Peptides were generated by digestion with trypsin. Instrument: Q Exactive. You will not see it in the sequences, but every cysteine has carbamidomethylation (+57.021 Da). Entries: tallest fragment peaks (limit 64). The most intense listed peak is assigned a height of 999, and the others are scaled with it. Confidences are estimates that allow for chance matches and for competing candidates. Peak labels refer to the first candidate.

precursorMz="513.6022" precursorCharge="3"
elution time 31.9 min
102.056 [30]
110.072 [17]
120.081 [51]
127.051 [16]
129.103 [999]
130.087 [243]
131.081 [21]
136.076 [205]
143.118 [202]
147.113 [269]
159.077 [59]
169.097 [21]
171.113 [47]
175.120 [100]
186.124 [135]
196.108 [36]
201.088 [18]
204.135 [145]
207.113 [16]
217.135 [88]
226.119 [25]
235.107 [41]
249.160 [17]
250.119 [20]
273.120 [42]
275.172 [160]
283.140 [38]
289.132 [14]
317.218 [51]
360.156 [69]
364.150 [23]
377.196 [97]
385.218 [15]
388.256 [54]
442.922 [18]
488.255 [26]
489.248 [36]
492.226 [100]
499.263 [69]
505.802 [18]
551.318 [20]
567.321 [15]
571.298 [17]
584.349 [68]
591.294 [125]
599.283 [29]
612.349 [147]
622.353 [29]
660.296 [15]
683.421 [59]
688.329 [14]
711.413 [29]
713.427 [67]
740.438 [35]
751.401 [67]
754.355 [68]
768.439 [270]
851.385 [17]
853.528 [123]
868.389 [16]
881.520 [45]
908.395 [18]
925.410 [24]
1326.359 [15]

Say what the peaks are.
147.113 → y1
204.135 → y2
275.172 → y3
388.256 → y4
551.318 → y5
622.353 → y6
751.401 → y7
571.298 → y10++
660.296 → b6
129.103 → y1-H2O
130.087 → y1-NH3
186.124 → y2-H2O
489.248 → y9-NH3++
283.140 → b3-H2O
688.329 → b13-NH3++
360.156 → PFD internal
364.150 → EAY internal
488.255 → KPFD internal
102.056 → imm. E
120.081 → imm. F
136.076 → imm. Y

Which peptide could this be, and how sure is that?
DGKPFDKEAYIAGK, 0.99
Looks chimeric with: TGNYVDAMR [z=2] - b2 159.077, y1 175.120, b3 273.120, y3 377.196, y4 492.226, y5 591.294, y6 754.355